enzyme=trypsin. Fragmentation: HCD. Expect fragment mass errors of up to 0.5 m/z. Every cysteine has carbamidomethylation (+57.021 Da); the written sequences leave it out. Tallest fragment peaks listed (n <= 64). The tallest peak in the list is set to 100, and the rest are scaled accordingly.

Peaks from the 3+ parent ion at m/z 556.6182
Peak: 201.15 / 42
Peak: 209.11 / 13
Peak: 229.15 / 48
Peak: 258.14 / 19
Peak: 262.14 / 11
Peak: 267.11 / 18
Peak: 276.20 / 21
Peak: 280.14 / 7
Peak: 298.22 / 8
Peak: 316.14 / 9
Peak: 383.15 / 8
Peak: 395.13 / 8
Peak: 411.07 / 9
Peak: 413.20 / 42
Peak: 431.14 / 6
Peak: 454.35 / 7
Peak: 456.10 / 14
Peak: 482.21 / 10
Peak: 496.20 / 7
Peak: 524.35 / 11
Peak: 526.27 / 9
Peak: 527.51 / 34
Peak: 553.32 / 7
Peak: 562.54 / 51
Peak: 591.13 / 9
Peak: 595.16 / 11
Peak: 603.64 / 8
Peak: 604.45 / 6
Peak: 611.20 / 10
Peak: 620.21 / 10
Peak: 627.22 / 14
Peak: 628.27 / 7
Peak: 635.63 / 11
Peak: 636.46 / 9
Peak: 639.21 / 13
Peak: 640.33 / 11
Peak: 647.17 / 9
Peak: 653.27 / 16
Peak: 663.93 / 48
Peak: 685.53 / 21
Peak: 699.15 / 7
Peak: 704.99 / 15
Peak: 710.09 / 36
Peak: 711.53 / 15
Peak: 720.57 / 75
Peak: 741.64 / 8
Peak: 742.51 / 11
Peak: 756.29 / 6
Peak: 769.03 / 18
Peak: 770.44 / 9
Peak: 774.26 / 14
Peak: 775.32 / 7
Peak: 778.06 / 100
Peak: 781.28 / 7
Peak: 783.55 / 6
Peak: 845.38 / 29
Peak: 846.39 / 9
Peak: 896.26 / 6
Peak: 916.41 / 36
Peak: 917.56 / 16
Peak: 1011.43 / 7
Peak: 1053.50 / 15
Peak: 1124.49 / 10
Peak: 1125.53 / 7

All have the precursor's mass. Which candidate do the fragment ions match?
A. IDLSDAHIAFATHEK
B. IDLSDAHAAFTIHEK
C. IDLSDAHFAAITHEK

Answer: B
The b and y ions that match come to 13 for A, 17 for B and 15 for C.

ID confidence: secure
Fragment ions: 778.06 y(14)(2+); 720.57 y(13)(2+); 562.54 y(10)(2+); 229.15 b(2); 663.93 y(12)(2+); 201.15 a(2); 413.20 y(3); 916.41 y(8); 527.51 y(9)(2+); 845.38 y(7); 276.20 y(2); 258.14 y(2)-H2O; 917.56 y(8) M+1; 1053.50 y(9); 774.26 y(6); 627.22 y(5); 1124.49 y(10); 620.21 y(11)(2+); 846.39 y(7) M+1; 526.27 y(4); 395.13 y(3)-H2O; 1125.53 y(10) M+1; 775.32 y(6) M+1; 756.29 y(6)-H2O